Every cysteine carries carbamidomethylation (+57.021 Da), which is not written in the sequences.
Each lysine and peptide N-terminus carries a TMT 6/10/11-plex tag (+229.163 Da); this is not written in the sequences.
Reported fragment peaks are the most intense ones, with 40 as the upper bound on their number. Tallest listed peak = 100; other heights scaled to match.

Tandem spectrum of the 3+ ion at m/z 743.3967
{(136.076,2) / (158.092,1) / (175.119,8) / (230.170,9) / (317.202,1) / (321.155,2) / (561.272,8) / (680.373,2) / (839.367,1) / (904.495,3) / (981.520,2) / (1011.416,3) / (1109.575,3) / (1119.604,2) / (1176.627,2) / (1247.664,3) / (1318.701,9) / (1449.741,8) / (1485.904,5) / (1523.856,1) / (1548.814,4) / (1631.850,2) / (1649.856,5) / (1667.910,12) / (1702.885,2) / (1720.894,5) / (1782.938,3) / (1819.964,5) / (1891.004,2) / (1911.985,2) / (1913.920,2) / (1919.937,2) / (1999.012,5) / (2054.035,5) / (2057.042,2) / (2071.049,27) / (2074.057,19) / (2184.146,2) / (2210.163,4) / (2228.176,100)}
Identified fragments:
136.08 Imm-Y
158.09 y1-NH3
175.12 y1
230.17 tag ion
317.20 b1
321.16 y2-NH3
561.27 b3
680.37 y6
981.52 y9
1109.58 y11
1119.60 b7
1176.63 b8
1247.66 b9
1318.70 b10
1449.74 b11
1523.86 y13
1548.81 b12
1631.85 b13-H2O
1649.86 b13
1667.91 y15
1702.89 b14-H2O
1720.89 b14
1782.94 y16
1819.96 b15
1891.00 b16
1911.99 y17
2228.18 parent
Plausible peptides:
  SEDGSGKGAAMVTAVAYR | 99%
Modified residues: only the fixed ones
Calculated mass: 2227.1673 Da
Error: +0.5 ppm
Explained intensity: 72%
Bonds covered: 15 of 17
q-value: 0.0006
Organism: Homo sapiens
Stretches of unproven order: G4-S5, G6-K7

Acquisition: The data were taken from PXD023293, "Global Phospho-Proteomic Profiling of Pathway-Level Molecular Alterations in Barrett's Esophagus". The specimen is from Homo sapiens. Recorded for this sample: material: esophageal biopsy; multiplexed: Barrett's esophagus, paired adjacent normal and non-Barrett's control biopsies. Proteolysis was carried out with trypsin. Which instrument? Q Exactive HF-X. Fragments with a clear isotope pattern were recalculated as singly charged ions.